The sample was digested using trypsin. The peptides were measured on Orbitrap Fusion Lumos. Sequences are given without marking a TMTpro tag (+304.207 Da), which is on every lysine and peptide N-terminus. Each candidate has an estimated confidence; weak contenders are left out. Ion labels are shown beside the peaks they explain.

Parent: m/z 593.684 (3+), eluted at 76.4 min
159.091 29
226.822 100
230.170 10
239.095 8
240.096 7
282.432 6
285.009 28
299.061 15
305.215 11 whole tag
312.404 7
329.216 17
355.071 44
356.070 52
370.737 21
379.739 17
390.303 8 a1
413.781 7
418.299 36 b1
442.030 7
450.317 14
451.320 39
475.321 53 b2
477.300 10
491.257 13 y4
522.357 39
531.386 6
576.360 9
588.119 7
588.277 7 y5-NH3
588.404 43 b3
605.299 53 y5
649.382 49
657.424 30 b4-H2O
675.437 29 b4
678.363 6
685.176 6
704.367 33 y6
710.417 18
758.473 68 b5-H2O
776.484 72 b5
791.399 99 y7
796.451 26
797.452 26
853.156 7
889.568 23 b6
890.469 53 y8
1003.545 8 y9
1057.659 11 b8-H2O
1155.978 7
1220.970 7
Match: IGLSTLVSVNTTNR - 99%
Measured neutral mass: 1778.030 Da; Order taken from the database: T11-R14